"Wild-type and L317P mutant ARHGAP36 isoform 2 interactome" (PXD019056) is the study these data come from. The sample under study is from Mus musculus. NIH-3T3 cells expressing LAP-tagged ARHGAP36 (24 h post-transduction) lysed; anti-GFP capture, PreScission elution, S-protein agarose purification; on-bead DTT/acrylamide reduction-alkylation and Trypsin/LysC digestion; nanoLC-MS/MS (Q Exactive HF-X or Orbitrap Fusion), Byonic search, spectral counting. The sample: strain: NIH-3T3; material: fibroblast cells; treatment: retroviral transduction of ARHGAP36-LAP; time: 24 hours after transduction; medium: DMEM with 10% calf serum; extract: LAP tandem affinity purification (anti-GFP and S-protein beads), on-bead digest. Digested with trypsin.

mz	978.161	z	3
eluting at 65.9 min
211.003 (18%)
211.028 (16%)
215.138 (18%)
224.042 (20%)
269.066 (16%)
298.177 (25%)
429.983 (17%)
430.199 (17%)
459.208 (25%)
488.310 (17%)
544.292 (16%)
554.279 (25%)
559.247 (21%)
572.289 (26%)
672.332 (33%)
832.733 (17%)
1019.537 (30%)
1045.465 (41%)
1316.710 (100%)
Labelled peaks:
| m/z | ion |
|---|---|
| 488.31 | y4 |
| 1019.54 | y9 |
| 1316.71 | y12 +PSL |
| 215.14 | b2 +TL |
| 459.21 | b4 +ED |
| 572.29 | b5 +L |
| 554.28 | b5-H2O |
| 298.18 | int PSL |
| 559.25 | int PGFQE |
| 672.33 | int PGFQEL |
Rank 1: TLEDLPGFQELC(pam)QAPSLVMDSVIVEK
How sure: 0.60
Other possibilities: none found
Neutral mass: 2931.461 Da